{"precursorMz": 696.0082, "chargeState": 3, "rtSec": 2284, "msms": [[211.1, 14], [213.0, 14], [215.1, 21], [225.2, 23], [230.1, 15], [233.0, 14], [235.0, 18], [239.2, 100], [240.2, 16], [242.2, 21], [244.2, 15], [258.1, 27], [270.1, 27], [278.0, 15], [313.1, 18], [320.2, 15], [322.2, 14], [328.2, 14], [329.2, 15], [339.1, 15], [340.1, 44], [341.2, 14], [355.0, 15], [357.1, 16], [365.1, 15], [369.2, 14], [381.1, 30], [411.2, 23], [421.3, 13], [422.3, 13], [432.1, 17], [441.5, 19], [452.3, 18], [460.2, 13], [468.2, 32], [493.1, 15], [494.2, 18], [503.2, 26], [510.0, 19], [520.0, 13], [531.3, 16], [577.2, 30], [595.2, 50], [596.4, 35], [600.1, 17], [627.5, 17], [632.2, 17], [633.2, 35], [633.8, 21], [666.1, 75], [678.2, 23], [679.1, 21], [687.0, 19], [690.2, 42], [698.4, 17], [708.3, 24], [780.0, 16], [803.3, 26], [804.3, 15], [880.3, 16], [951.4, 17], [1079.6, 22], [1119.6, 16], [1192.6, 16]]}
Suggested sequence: THTVGVILPYSDHPC[+57.0215]FDK
Match probability: 0.99
Mods: carbamidomethylation on C15
Precursor mass error: +1.8 ppm
Bonds covered: 8 of 17
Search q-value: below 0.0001
Order taken from the database: T1-H2, V4-V6, P9-Y10, S11-D12, P14-K18
Labelled peaks:
211.1	a2
239.2	b2
340.1	b3
411.2	b8++ or a4
503.2	y8++
595.2	b6
633.2	y10++
666.1	y5
708.3	b7
803.3	y6
804.3	y6 iso1

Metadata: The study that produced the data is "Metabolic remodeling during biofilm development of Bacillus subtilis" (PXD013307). Species of origin: Bacillus subtilis subsp. subtilis NCIB 3610 = ATCC 6051 = DSM 10. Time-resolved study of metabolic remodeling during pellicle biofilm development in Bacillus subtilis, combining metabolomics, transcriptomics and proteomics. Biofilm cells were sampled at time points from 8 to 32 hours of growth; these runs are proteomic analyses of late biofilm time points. The sample: strain: NCIB 3610; material: pellicle biofilm cells; time: 32 h. Peptides were produced with trypsin as the protease. Peptide fragmentation: HCD. Fragment tolerance: 0.5 m/z.